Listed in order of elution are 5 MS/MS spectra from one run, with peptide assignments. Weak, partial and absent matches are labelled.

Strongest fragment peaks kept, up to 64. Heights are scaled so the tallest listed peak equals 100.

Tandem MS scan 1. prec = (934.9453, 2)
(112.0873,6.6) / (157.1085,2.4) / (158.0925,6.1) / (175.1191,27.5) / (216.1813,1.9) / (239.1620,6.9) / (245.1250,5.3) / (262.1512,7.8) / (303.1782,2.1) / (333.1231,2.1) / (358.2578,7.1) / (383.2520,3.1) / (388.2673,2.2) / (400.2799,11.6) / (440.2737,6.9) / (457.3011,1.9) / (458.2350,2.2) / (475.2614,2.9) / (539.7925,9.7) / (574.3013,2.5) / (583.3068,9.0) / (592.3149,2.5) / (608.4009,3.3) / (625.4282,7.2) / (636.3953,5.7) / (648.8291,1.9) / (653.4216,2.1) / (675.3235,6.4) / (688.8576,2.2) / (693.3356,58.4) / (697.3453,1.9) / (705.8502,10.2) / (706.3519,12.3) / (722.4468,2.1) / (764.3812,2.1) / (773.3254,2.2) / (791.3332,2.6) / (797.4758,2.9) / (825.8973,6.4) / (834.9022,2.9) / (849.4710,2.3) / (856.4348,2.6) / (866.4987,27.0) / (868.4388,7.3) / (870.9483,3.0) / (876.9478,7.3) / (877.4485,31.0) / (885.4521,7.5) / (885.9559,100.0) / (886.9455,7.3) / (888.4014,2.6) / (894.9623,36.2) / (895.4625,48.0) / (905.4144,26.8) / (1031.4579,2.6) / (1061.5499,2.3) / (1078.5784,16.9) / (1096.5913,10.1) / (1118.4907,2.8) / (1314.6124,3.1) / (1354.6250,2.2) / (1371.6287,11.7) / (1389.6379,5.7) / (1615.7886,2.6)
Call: [+144.1021]-VRGPVSGS[+79.9663]PDSMNVSR (0.98)
Ion assignments:
(112.0873,6.6) imm. R-NH3 / (157.1085,2.4) y_1-H2O / (158.0925,6.1) y_1-NH3 / (175.1191,27.5) y_1 / (216.1813,1.9) a_1 / (239.1620,6.9) n/a / (245.1250,5.3) y_2-NH3 / (262.1512,7.8) y_2 / (303.1782,2.1) n/a / (333.1231,2.1) internal SMN / (358.2578,7.1) n/a / (383.2520,3.1) b_2-NH3 / (388.2673,2.2) n/a / (400.2799,11.6) b_2 / (440.2737,6.9) b_3-NH3 / (457.3011,1.9) b_3 / (458.2350,2.2) y_4-NH3 / (475.2614,2.9) y_4 / (539.7925,9.7) b_10-H3PO4++ / (574.3013,2.5) n/a / (583.3068,9.0) b_11-H3PO4++ / (592.3149,2.5) n/a / (608.4009,3.3) n/a / (625.4282,7.2) a_5 / (636.3953,5.7) b_5-NH3 / (648.8291,1.9) b_12-H3PO4++ / (653.4216,2.1) b_5 / (675.3235,6.4) y_6-H2O / (688.8576,2.2) n/a / (693.3356,58.4) y_6 / (697.3453,1.9) n/a / (705.8502,10.2) b_13-H3PO4++ / (706.3519,12.3) b_13-H3PO4++ M+1 / (722.4468,2.1) b_6-H2O / (764.3812,2.1) n/a / (773.3254,2.2) n/a / (791.3332,2.6) y_7-NH3 / (797.4758,2.9) b_7 / (825.8973,6.4) n/a / (834.9022,2.9) n/a / (849.4710,2.3) n/a / (856.4348,2.6) n/a / (866.4987,27.0) b_8-H3PO4 / (868.4388,7.3) n/a / (870.9483,3.0) n/a / (876.9478,7.3) n/a / (877.4485,31.0) n/a / (885.4521,7.5) n/a / (885.9559,100.0) precursor-H3PO4++ / (886.9455,7.3) n/a / (888.4014,2.6) n/a / (894.9623,36.2) n/a / (895.4625,48.0) n/a / (905.4144,26.8) y_8 / (1031.4579,2.6) y_10-H3PO4 / (1061.5499,2.3) n/a / (1078.5784,16.9) b_10-H3PO4 / (1096.5913,10.1) n/a / (1118.4907,2.8) y_11-H3PO4 / (1314.6124,3.1) y_13-H3PO4 / (1354.6250,2.2) n/a / (1371.6287,11.7) y_14-H3PO4 / (1389.6379,5.7) n/a / (1615.7886,2.6) n/a

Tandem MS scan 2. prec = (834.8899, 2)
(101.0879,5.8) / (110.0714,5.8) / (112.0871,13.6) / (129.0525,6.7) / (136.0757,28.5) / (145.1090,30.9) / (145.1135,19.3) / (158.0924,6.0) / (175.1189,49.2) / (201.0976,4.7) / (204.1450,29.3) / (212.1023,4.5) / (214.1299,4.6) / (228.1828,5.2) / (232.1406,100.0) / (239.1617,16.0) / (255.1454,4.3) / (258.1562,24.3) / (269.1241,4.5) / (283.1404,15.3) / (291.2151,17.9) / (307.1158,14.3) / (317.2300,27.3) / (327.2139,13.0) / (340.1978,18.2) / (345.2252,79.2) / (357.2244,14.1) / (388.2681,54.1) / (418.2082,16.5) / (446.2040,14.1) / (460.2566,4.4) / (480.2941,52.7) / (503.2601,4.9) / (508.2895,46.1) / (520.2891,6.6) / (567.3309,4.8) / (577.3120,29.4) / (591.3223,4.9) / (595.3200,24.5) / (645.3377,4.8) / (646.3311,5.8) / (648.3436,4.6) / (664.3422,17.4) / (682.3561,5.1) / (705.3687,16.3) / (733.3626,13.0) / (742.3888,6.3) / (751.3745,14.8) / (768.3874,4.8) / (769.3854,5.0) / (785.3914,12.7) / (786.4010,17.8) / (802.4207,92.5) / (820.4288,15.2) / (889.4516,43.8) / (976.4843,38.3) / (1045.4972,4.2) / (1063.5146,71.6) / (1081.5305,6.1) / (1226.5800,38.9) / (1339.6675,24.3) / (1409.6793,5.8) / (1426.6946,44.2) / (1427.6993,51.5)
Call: [+144.1021]-SLYSSSPGGAYVT[+79.9663]R (0.99)
Ion assignments:
(101.0879,5.8) n/a / (110.0714,5.8) n/a / (112.0871,13.6) imm. R-NH3 / (129.0525,6.7) n/a / (136.0757,28.5) imm. Y / (145.1090,30.9) intact tag / (145.1135,19.3) n/a / (158.0924,6.0) y_1-NH3 / (175.1189,49.2) y_1 / (201.0976,4.7) n/a / (204.1450,29.3) a_1 / (212.1023,4.5) internal PGG / (214.1299,4.6) n/a / (228.1828,5.2) n/a / (232.1406,100.0) b_1 / (239.1617,16.0) n/a / (255.1454,4.3) n/a / (258.1562,24.3) y_2-H3PO4 / (269.1241,4.5) n/a / (283.1404,15.3) internal PGGA / (291.2151,17.9) n/a / (307.1158,14.3) n/a / (317.2300,27.3) a_2 / (327.2139,13.0) b_2-H2O / (340.1978,18.2) n/a / (345.2252,79.2) b_2 / (357.2244,14.1) y_3-H3PO4 / (388.2681,54.1) n/a / (418.2082,16.5) n/a / (446.2040,14.1) internal PGGAY / (460.2566,4.4) n/a / (480.2941,52.7) a_3 / (503.2601,4.9) n/a / (508.2895,46.1) b_3 / (520.2891,6.6) y_4-H3PO4 / (567.3309,4.8) n/a / (577.3120,29.4) b_4-H2O / (591.3223,4.9) y_5-H3PO4 / (595.3200,24.5) b_4 / (645.3377,4.8) n/a / (646.3311,5.8) n/a / (648.3436,4.6) y_6-H3PO4 / (664.3422,17.4) b_5-H2O / (682.3561,5.1) b_5 / (705.3687,16.3) y_7-H3PO4 / (733.3626,13.0) n/a / (742.3888,6.3) n/a / (751.3745,14.8) b_6-H2O / (768.3874,4.8) n/a / (769.3854,5.0) b_6 / (785.3914,12.7) n/a / (786.4010,17.8) n/a / (802.4207,92.5) y_8-H3PO4 / (820.4288,15.2) n/a / (889.4516,43.8) y_9-H3PO4 / (976.4843,38.3) y_10-H3PO4 / (1045.4972,4.2) n/a / (1063.5146,71.6) y_11-H3PO4 / (1081.5305,6.1) n/a / (1226.5800,38.9) y_12-H3PO4 / (1339.6675,24.3) y_13-H3PO4 / (1409.6793,5.8) n/a / (1426.6946,44.2) n/a / (1427.6993,51.5) n/a

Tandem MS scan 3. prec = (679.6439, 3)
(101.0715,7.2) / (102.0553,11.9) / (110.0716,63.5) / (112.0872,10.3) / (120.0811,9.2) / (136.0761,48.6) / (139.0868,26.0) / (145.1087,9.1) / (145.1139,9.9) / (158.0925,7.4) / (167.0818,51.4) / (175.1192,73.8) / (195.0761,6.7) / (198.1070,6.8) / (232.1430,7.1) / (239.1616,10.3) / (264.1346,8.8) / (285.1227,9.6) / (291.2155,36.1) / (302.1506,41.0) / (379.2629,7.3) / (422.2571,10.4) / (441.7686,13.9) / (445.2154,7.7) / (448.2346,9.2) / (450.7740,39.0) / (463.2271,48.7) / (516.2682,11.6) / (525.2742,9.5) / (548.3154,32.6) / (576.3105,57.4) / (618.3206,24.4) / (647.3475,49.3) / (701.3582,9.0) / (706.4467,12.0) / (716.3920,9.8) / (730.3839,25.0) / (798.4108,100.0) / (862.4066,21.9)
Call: [+144.1021]-SSSGLATYS[+79.9663]PPM[+15.9949]GAVSER (0.65); [+144.1021]-SSSGLATY[+79.9663]SPPM[+15.9949]GAVSER (0.15); [+144.1021]-SSSGLAT[+79.9663]YSPPM[+15.9949]GAVSER (0.05)
The fragments leave the site open.
Ion assignments for the first candidate:
(101.0715,7.2) n/a / (102.0553,11.9) imm. E / (110.0716,63.5) n/a / (112.0872,10.3) imm. R-NH3 / (120.0811,9.2) n/a / (136.0761,48.6) imm. Y / (139.0868,26.0) n/a / (145.1087,9.1) intact tag / (145.1139,9.9) n/a / (158.0925,7.4) y_1-NH3 / (167.0818,51.4) n/a / (175.1192,73.8) y_1 / (195.0761,6.7) n/a / (198.1070,6.8) n/a / (232.1430,7.1) b_1 / (239.1616,10.3) n/a / (264.1346,8.8) n/a / (285.1227,9.6) n/a / (291.2155,36.1) n/a / (302.1506,41.0) n/a / (379.2629,7.3) n/a / (422.2571,10.4) n/a / (441.7686,13.9) n/a / (445.2154,7.7) b_4-H2O / (448.2346,9.2) n/a / (450.7740,39.0) n/a / (463.2271,48.7) b_4 / (516.2682,11.6) n/a / (525.2742,9.5) n/a / (548.3154,32.6) a_5 / (576.3105,57.4) b_5 / (618.3206,24.4) y_6 / (647.3475,49.3) b_6 / (701.3582,9.0) y_7-CH4SO / (706.4467,12.0) n/a / (716.3920,9.8) n/a / (730.3839,25.0) b_7-H2O / (798.4108,100.0) y_8-CH4SO / (862.4066,21.9) y_8

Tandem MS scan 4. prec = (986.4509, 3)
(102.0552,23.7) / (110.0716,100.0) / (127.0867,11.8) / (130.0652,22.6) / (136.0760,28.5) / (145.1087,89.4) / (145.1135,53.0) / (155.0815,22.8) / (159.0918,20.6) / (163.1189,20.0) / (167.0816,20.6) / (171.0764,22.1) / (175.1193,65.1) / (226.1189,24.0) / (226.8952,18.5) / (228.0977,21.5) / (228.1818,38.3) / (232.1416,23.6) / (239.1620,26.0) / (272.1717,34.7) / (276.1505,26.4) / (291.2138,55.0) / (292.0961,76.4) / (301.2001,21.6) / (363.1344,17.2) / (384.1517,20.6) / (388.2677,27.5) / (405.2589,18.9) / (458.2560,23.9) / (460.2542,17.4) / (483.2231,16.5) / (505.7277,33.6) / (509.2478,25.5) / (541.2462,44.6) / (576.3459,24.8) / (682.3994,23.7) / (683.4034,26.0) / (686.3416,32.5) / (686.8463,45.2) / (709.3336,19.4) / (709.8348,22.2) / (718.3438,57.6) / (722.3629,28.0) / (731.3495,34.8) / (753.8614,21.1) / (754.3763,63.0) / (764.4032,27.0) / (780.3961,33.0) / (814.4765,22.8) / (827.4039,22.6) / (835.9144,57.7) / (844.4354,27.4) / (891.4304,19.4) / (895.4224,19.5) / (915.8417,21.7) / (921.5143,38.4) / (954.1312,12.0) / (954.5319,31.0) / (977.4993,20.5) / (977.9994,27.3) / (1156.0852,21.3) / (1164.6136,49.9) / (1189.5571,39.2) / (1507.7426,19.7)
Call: [+144.1021]-MLS[+79.9663]GSELTEDYPK[+144.1021]ENDSSSNNK[+144.1021] (0.60); [+144.1021]-MLSGS[+79.9663]ELTEDYPK[+144.1021]ENDSSSNNK[+144.1021] (0.30)
The fragments leave the site open.
Ion assignments for the first candidate:
(102.0552,23.7) imm. E / (110.0716,100.0) n/a / (127.0867,11.8) n/a / (130.0652,22.6) n/a / (136.0760,28.5) imm. Y / (145.1087,89.4) intact tag / (145.1135,53.0) n/a / (155.0815,22.8) n/a / (159.0918,20.6) n/a / (163.1189,20.0) n/a / (167.0816,20.6) n/a / (171.0764,22.1) n/a / (175.1193,65.1) n/a / (226.1189,24.0) n/a / (226.8952,18.5) n/a / (228.0977,21.5) n/a / (228.1818,38.3) n/a / (232.1416,23.6) n/a / (239.1620,26.0) n/a / (272.1717,34.7) n/a / (276.1505,26.4) b_1 / (291.2138,55.0) y_1 / (292.0961,76.4) n/a / (301.2001,21.6) n/a / (363.1344,17.2) n/a / (384.1517,20.6) n/a / (388.2677,27.5) n/a / (405.2589,18.9) y_2 / (458.2560,23.9) b_3-H3PO4 / (460.2542,17.4) n/a / (483.2231,16.5) n/a / (505.7277,33.6) n/a / (509.2478,25.5) n/a / (541.2462,44.6) n/a / (576.3459,24.8) n/a / (682.3994,23.7) n/a / (683.4034,26.0) n/a / (686.3416,32.5) n/a / (686.8463,45.2) n/a / (709.3336,19.4) n/a / (709.8348,22.2) n/a / (718.3438,57.6) n/a / (722.3629,28.0) n/a / (731.3495,34.8) b_6-H3PO4 / (753.8614,21.1) n/a / (754.3763,63.0) y_11++ / (764.4032,27.0) n/a / (780.3961,33.0) y_6 / (814.4765,22.8) n/a / (827.4039,22.6) y_12-NH3++ / (835.9144,57.7) y_12++ / (844.4354,27.4) b_7-H3PO4 / (891.4304,19.4) n/a / (895.4224,19.5) y_7 / (915.8417,21.7) n/a / (921.5143,38.4) n/a / (954.1312,12.0) n/a / (954.5319,31.0) n/a / (977.4993,20.5) n/a / (977.9994,27.3) n/a / (1156.0852,21.3) n/a / (1164.6136,49.9) n/a / (1189.5571,39.2) b_10-H3PO4 / (1507.7426,19.7) y_11

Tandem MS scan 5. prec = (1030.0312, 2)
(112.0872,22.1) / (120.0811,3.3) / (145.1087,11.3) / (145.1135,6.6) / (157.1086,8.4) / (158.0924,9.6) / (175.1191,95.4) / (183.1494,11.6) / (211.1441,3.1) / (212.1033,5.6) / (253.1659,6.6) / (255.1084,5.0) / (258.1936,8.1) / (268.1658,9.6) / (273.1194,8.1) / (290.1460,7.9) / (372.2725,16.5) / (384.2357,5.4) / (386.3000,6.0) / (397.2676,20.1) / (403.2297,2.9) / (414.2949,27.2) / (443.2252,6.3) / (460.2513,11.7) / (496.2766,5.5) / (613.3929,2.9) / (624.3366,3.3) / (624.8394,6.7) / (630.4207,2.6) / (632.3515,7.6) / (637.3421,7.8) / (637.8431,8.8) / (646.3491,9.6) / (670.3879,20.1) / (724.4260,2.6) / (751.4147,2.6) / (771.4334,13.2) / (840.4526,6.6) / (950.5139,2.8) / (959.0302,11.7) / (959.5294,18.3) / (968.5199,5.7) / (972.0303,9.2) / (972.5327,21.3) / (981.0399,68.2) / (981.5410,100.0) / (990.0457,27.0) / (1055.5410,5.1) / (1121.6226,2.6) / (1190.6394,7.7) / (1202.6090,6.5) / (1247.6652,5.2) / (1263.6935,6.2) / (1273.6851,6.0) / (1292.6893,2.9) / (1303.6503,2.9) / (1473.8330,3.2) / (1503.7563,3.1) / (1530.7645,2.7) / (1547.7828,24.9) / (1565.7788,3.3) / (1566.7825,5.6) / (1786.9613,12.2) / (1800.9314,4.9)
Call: [+144.1021]-LRPFTFSQS[+79.9663]TPIGLDR (0.90); [+144.1021]-LRPFTFSQST[+79.9663]PIGLDR (0.05)
The fragments leave the site open.
Ion assignments for the first candidate:
(112.0872,22.1) imm. R-NH3 / (120.0811,3.3) imm. F / (145.1087,11.3) intact tag / (145.1135,6.6) n/a / (157.1086,8.4) y_1-H2O / (158.0924,9.6) y_1-NH3 / (175.1191,95.4) y_1 / (183.1494,11.6) internal PI-CO / (211.1441,3.1) internal PI / (212.1033,5.6) n/a / (253.1659,6.6) n/a / (255.1084,5.0) n/a / (258.1936,8.1) b_1 / (268.1658,9.6) internal PIG / (273.1194,8.1) y_2-NH3 / (290.1460,7.9) y_2 / (372.2725,16.5) n/a / (384.2357,5.4) n/a / (386.3000,6.0) a_2 / (397.2676,20.1) b_2-NH3 / (403.2297,2.9) y_3 / (414.2949,27.2) b_2 / (443.2252,6.3) y_4-NH3 / (460.2513,11.7) y_4 / (496.2766,5.5) internal PIGLD / (613.3929,2.9) n/a / (624.3366,3.3) n/a / (624.8394,6.7) n/a / (630.4207,2.6) n/a / (632.3515,7.6) n/a / (637.3421,7.8) n/a / (637.8431,8.8) n/a / (646.3491,9.6) b_10-H3PO4++ / (670.3879,20.1) y_6 / (724.4260,2.6) n/a / (751.4147,2.6) b_12-H3PO4++ / (771.4334,13.2) y_7 / (840.4526,6.6) y_8-H3PO4 / (950.5139,2.8) n/a / (959.0302,11.7) n/a / (959.5294,18.3) n/a / (968.5199,5.7) y_9-H3PO4 / (972.0303,9.2) n/a / (972.5327,21.3) n/a / (981.0399,68.2) precursor-H3PO4++ / (981.5410,100.0) precursor-H3PO4++ M+1 / (990.0457,27.0) n/a / (1055.5410,5.1) y_10-H3PO4 / (1121.6226,2.6) b_8 / (1190.6394,7.7) b_9-H3PO4 / (1202.6090,6.5) y_11-H3PO4 / (1247.6652,5.2) n/a / (1263.6935,6.2) n/a / (1273.6851,6.0) n/a / (1292.6893,2.9) n/a / (1303.6503,2.9) n/a / (1473.8330,3.2) n/a / (1503.7563,3.1) n/a / (1530.7645,2.7) n/a / (1547.7828,24.9) y_14-H3PO4 / (1565.7788,3.3) n/a / (1566.7825,5.6) n/a / (1786.9613,12.2) b_15-H3PO4 / (1800.9314,4.9) n/a

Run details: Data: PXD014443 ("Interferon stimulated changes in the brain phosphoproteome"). Source species: Mus musculus. Conditions of this sample: material: primary astrocytes; extract: singly phosphorylated peptides; fraction: 2. Cleavage enzyme: trypsin. Instrument = Q Exactive.